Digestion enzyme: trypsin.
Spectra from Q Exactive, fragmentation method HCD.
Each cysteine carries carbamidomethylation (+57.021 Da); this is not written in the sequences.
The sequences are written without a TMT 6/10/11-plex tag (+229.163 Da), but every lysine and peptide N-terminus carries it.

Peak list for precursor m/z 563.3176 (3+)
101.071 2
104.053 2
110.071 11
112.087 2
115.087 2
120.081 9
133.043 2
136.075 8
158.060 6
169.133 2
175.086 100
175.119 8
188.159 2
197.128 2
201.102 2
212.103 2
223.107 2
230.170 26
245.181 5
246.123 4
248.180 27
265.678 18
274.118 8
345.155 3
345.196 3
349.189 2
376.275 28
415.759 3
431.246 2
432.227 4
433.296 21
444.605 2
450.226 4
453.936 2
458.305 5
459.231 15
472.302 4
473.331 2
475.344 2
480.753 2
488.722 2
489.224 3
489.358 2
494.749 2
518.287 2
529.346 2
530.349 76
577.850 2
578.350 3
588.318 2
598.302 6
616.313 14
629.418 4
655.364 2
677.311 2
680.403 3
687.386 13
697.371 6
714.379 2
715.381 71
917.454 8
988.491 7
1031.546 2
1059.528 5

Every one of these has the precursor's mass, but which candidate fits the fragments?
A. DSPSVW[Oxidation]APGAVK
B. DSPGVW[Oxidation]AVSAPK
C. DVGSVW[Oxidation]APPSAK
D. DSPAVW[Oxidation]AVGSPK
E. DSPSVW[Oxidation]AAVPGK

Answer: E

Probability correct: 0.90
Peak annotations: internal VP-CO = 169.13 | internal VP = 197.13 | whole tag = 230.17 | internal W[Oxidation]A-CO = 246.12 | y3 2+ = 265.68 | internal W[Oxidation]A = 274.12 | internal W[Oxidation]AA = 345.16 | b1 = 345.20 | y1 = 376.28 | b2 = 432.23 | y2 = 433.30 | y3 = 530.35 | a4 = 588.32 | b4-H2O = 598.30 | b4 = 616.31 | y4 = 629.42 | a5 = 687.39 | b5-H2O = 697.37 | b5 = 715.38 | b6 = 917.45 | b7 = 988.49 | b8 = 1059.53